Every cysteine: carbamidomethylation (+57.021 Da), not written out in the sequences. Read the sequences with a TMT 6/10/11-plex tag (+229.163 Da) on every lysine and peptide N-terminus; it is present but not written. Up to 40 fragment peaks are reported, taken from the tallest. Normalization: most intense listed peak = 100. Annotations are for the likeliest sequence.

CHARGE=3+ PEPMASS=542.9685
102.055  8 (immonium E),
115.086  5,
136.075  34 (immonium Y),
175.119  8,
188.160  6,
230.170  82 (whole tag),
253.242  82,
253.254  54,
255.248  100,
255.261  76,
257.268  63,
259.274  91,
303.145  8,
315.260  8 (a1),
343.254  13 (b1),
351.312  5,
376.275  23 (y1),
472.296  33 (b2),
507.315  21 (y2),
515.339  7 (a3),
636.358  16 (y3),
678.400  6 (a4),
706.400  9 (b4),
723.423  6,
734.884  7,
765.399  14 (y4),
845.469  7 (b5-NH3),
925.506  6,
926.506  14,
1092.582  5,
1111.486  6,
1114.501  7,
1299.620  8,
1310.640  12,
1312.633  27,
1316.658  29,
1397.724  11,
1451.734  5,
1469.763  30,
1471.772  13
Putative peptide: LEAYREEMK (99%)
Modified residues: only the fixed ones
Chemical formula: C66[13C]8H121N15[15N]2O21S
Theoretical neutral mass: 1625.8853 Da
Precursor error: -1.0 ppm
Source protein: HMG box domain-containing protein (MGAL_10B020397, A0A8B6ENN9)
Residues: 115-123
Precursor neutral mass: 1625.884 Da
Stretches of unproven order: A3-Y4

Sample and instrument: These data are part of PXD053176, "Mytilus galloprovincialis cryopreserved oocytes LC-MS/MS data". Origin (species): Mytilus galloprovincialis. Conditions of this sample: material: oocytes; multiplexed conditions: seawater control, DMSO 1.5 M, ethylene glycol 1.5 M, each cryoprotectant with flash freezing or monitored slow freezing; fraction: 3. Peptides were generated by digestion with trypsin. The data come from LTQ Orbitrap Elite.